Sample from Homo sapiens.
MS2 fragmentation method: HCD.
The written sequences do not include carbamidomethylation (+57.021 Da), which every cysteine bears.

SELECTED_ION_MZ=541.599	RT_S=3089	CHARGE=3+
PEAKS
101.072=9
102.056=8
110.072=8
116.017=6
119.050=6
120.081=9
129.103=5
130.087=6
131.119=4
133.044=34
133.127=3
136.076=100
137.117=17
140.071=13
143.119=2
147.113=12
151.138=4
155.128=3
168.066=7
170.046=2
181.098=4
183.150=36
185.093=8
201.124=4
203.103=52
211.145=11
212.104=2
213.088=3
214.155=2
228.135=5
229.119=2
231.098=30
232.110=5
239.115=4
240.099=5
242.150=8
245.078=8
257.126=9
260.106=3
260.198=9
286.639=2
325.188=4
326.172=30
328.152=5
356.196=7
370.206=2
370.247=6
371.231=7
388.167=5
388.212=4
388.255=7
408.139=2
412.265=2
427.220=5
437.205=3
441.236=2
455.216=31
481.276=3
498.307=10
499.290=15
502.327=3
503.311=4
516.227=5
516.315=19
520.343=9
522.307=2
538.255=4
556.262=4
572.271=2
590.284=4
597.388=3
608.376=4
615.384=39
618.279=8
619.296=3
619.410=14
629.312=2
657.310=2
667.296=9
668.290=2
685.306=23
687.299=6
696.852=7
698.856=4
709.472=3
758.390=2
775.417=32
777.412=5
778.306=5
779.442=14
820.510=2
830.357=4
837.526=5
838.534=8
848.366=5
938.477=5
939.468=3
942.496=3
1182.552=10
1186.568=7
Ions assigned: 101.072 is immonium Q | 102.056 is immonium E | 129.103 is y1-H2O | 130.087 is y1-NH3 | 133.044 is immonium C(cam) | 136.076 is immonium Y | 147.113 is y1 | 183.150 is int PI-CO | 201.124 is int ID-CO | 203.103 is a2 | 211.145 is int PI | 213.088 is b2-H2O | 214.155 is int QL-CO | 228.135 is int VQ | 229.119 is int ID | 231.098 is b2 | 232.110 is int CV-CO | 242.150 is int QL | 245.078 is int DE | 257.126 is int QQ | 260.106 is int CV | 260.198 is y2 | 326.172 is int PID | 328.152 is b3 | 356.196 is int VQQ | 370.247 is y3-H2O | 371.231 is y3-NH3 | 388.167 is int CVQ | 388.212 is y6++ | 388.255 is y3 | 408.139 is int DEY | 441.236 is b4 | 455.216 is int EPID | 498.307 is y4-H2O | 499.290 is y4-NH3 | 516.227 is int CVQQ | 516.315 is y4 | 538.255 is b5-H2O | 556.262 is b5 | 615.384 is y5 | 618.279 is int PIDEY | 657.310 is a6 | 667.296 is b6-H2O | 685.306 is b6 | 696.852 is y11++ | 758.390 is y6-NH3 | 775.417 is y6 | 778.306 is int PIDEYC | 830.357 is b7-H2O | 848.366 is b7 | 938.477 is y7 | 1182.552 is y9
Match: TEPIDEYCVQQLK
Confidence in the match: very strong
PTMs: only the fixed ones | Backbone bonds with an ion: 11 of 12 | Order not fixed by the main ion series: T1-E2